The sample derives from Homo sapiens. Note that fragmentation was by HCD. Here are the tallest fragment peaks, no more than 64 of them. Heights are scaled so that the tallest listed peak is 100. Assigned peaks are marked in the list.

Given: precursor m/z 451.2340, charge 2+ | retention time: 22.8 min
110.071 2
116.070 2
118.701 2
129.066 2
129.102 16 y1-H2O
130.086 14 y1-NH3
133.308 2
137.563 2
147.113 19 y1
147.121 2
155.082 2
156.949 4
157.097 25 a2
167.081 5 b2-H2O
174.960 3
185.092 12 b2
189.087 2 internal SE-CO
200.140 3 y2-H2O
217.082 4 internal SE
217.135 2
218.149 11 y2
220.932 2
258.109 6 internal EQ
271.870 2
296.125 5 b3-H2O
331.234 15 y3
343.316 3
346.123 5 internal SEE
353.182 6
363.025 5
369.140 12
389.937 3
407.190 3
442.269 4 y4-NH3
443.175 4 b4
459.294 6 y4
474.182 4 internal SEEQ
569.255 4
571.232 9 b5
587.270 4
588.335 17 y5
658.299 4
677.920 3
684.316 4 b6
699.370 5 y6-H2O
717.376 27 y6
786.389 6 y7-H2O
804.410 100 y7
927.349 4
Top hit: PSEEQLAK [almost certain, 99%]
Calculated mass: 900.4553 Da | Mass error: -2.0 ppm | Protein match: MTOR-associated protein MEAK7 (MEAK7, Q6P9B6) | Residues: 414-421 | Measured neutral mass: 900.453 Da | Order not shown by the fragments: none